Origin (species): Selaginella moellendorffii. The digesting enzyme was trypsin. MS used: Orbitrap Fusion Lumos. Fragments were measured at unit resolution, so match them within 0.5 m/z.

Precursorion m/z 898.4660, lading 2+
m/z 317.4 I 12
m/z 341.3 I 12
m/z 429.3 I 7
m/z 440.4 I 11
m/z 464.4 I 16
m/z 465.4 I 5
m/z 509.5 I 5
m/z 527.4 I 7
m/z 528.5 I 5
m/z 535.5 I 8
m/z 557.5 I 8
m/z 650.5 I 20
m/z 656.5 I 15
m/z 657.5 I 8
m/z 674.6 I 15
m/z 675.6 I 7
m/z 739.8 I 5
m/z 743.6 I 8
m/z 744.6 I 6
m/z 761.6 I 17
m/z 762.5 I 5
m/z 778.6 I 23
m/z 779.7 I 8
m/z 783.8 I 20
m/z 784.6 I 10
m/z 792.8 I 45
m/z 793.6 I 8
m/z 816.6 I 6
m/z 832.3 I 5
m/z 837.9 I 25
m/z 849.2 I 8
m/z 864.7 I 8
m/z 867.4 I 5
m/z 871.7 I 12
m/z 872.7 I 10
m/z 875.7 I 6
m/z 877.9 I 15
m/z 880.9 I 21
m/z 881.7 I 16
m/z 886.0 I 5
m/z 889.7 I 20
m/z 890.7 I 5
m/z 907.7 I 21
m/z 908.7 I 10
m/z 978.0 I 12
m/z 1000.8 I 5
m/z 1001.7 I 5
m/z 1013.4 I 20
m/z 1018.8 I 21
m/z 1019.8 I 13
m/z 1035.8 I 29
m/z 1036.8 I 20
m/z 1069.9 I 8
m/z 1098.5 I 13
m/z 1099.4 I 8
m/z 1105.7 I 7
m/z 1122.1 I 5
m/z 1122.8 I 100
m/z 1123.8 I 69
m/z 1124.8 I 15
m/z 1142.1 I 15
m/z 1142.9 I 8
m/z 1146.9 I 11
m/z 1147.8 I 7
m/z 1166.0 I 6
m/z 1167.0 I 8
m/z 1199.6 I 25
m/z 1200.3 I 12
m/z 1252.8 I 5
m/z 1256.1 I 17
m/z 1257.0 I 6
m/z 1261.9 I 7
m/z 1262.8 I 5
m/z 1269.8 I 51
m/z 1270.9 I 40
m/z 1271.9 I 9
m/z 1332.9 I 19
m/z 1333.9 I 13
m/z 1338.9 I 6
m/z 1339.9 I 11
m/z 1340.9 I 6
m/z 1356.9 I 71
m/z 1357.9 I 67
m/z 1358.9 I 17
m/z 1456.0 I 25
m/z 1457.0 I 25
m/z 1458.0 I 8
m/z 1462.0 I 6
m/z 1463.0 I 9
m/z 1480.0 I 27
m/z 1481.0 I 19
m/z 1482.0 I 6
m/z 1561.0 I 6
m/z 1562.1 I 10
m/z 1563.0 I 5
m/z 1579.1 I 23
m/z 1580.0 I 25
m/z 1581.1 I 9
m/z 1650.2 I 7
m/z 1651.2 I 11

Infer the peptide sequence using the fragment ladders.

The precursor has m/z 898.4660 and charge 2+, which gives a neutral mass of 1794.917 Da.

y ladder (C-terminus first), start = water + proton (19.018):
y ion 317.4: +298.4 = a gap that this step does not resolve
y ion 464.4: +147.0 = F
y ion 535.5: +71.1 = A
y ion 650.5: +115.0 = D
y ion 778.6: +128.1 = K/Q
y ion 907.7: +129.1 = E
y ion 1035.8: +128.1 = K/Q
y ion 1122.8: +87.0 = S
y ion 1269.8: +147.0 = F
y ion 1356.9: +87.1 = S
y ion 1456.0: +99.1 = V
Whole peptide (MH+) minus the last y ion: 339.9 = a gap that this step does not resolve

In the b series, reading runs from the N-terminus and begins at a proton (1.007):
b ion 341.3: +340.3 = a gap that this step does not resolve
b ion 440.4: +99.1 = V
b ion 527.4: +87.0 = S
b ion 674.6: +147.2 = F
b ion 761.6: +87.0 = S
b ion 1018.8: +257.2 = tentatively A + W, or E + K/Q, or R + T, order unknown
b ion 1146.9: +128.1 = K/Q
b ion 1261.9: +115.0 = D
b ion 1332.9: +71.0 = A
b ion 1480.0: +147.1 = F
b ion 1579.1: +99.1 = V
b ion 1650.2: +71.1 = A
What is left from the last b ion to MH+ less water: 127.7 = K/Q

Putting the steps together: <340.3>VSFS(K/Q)E(K/Q)DAFVA(K/Q). This is not a full sequence.

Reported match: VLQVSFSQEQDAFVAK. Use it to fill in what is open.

- VLQ: calculated 340.211, observed 340.3
Calculated mass 1794.915 Da; observed 1794.917 Da.

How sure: firm, 99%
Peak annotations:
  317.4 y3
  464.4 y4
  535.5 y5
  650.5 y6
  778.6 y7
  907.7 y8
  1035.8 y9
  1122.8 y10
  1269.8 y11
  1356.9 y12
  1456.0 y13
  792.8 y14²⁺
  849.2 y15²⁺
  341.3 b3
  440.4 b4
  527.4 b5
  674.6 b6
  761.6 b7
  1018.8 b9
  1146.9 b10
  1261.9 b11
  1332.9 b12
  1480.0 b13
  1579.1 b14
  1650.2 b15
  1105.7 y10-NH3
  1252.8 y11-NH3
  1338.9 y12-H2O
  1339.9 y12-NH3
  509.5 b5-H2O
  656.5 b6-H2O
  743.6 b7-H2O
  871.7 b8-H2O
  1000.8 b9-H2O
  1462.0 b13-H2O
  1561.0 b14-H2O
  1562.1 b14-NH3
  465.4 y4 iso1
  675.6 b6 iso1
  762.5 b7 iso1
  779.7 y7 iso1
  908.7 y8 iso1
  1019.8 b9 iso1
  1036.8 y9 iso1
  1123.8 y10 iso1
  1147.8 b10 iso1
  1262.8 b11 iso1
  1270.9 y11 iso1
  1333.9 b12 iso1
  1340.9 y12-NH3 iso1
  1357.9 y12 iso1
  1457.0 y13 iso1
  1481.0 b13 iso1
  1563.0 b14-NH3 iso1
  1580.0 b14 iso1